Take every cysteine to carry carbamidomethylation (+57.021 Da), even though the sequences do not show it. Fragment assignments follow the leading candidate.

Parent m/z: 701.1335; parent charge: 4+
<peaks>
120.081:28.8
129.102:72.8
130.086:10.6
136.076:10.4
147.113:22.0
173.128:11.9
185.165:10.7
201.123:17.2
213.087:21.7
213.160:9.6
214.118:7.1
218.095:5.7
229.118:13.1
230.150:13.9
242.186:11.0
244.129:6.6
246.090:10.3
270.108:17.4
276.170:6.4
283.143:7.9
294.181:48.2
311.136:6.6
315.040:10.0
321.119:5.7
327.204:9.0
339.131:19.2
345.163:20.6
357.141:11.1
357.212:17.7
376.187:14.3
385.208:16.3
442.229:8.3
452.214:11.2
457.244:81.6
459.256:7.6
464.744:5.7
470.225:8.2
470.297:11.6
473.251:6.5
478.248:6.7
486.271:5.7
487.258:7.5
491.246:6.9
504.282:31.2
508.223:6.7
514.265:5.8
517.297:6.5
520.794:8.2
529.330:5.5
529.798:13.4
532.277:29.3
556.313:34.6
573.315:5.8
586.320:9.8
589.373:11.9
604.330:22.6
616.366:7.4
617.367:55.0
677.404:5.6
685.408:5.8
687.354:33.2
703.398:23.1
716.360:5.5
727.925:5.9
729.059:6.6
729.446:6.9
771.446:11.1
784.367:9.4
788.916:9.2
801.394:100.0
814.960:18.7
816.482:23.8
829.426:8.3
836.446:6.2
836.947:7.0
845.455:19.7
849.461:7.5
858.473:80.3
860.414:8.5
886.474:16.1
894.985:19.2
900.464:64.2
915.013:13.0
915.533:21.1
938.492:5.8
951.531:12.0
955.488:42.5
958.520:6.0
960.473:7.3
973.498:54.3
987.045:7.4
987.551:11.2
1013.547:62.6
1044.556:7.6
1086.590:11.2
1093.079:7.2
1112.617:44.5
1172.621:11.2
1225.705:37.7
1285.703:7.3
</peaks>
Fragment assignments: y1 +K 147.113; y2 +F 294.181; y3 +Y 457.244; y4 +V 556.313; y5 +M 687.354; y6 +N 801.394; y7 +V 900.464; y8 +L 1013.547; y9 +V 1112.617; y10 +L 1225.705; y11++ +K 677.404; y12++ +T 727.925; y13++ +S 771.446; y14++ +S 814.960; y15++ +S 858.473; y16++ +I 915.013; y18++ +GS 987.045; y19++ +D 1044.556; y20++ +P 1093.079; y20+++ 729.059; b2 +IK 242.186; b3 +D 357.212; b4 +L 470.297; b5 +F 617.367; b8 +PDG 886.474; b9 +S 973.498; b9++ 487.258; b10 +I 1086.590; b15++ 788.916; b16++ +L 845.455; b17++ +V 894.985; b18++ +L 951.531; y1-H2O 129.102; y1-NH3 130.086; y2-H2O 276.170; y6-NH3 784.367; y15-H2O++ 849.461; b9-H2O 955.488; b9-H2O++ 478.248; b14-NH3++ 716.360; b16-H2O++ 836.446; b16-NH3++ 836.947; a5 589.373; int(SI-CO) 173.128; int(LV-CO) 185.165; int(SI) 201.123; int(PD) 213.087; int(LV) 213.160; int(VN) 214.118; int(NM-CO) 218.095; int(DL) 229.118; int(TK) 230.150; int(KD) 244.129; int(NM) 246.090; int(PDG) 270.108; int(YF-CO) 283.143; int(YF) 311.136; int(LVN) 327.204; int(PDGS) 357.141; int(DLF) 376.187; int(PDGSI) 470.225; int(KDLF) 504.282; int(NMVY) 508.223; imm. F 120.081; imm. Y 136.076; y18++ isotope 987.551
What it could be:
  IKDLFPDGSISSSTKLVLVNMVYFK - 0.99
Modifications: none
Theoretical neutral mass: 2800.5085 Da
Share of listed intensity explained: 79%
Source protein: Serpin B13 (SERPINB13, Q9UIV8)
Organism: Homo sapiens
Observed mass: 2800.505 Da
Residues the ladder does not order: I1-K2

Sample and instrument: organism=Homo sapiens. Digestion of the proteins employed trypsin. Fragmentation was carried out by HCD.